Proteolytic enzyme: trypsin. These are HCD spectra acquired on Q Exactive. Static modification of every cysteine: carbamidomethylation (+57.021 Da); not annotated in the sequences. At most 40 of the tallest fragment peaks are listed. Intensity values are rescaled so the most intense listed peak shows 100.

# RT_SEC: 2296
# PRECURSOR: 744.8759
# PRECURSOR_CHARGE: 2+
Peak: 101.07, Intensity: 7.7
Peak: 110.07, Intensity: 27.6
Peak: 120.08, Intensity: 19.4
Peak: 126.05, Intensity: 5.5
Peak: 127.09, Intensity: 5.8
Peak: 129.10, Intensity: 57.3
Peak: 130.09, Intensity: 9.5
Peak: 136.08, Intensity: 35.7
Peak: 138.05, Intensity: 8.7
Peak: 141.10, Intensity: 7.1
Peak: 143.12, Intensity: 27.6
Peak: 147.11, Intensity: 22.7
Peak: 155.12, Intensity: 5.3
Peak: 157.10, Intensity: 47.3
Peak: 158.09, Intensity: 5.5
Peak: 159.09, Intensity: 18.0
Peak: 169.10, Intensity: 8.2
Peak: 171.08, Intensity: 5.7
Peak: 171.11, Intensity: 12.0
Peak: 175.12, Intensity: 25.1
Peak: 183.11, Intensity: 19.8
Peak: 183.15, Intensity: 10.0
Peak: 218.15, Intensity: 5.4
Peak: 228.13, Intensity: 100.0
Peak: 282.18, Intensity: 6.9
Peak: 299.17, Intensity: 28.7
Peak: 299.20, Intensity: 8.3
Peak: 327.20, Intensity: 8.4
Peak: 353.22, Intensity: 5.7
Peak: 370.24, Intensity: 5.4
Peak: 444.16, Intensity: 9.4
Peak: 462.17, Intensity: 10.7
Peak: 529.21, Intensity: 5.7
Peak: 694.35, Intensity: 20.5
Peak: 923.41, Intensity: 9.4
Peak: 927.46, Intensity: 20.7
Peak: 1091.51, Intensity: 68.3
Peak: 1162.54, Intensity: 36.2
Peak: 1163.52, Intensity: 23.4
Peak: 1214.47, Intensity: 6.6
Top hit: GVAVAPANDIYNER
Match probability: 0.99
Also possible: none in contention
Mods: none | Elemental formula: C64H101N19O22 | Monoisotopic mass: 1487.7369 Da | Bond coverage: 7 of 13 | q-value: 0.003 | Neutral mass: 1487.737 Da | Termini: one end was not made by the enzyme | Residues whose order the peaks leave open: G1-V2, P6-A7, N8-D9, I10-E13
Explained peaks:
mz,ion
175.12,y1
694.35,y5
923.41,y7
1091.51,y9
1162.54,y10
157.10,b2
228.13,b3
327.20,b4
158.09,y1-NH3
129.10,a2
299.20,a4
141.10,internal-AP-CO
143.12,internal-VA-CO
169.10,internal-AP
171.11,internal-VA
136.08,imm(Y)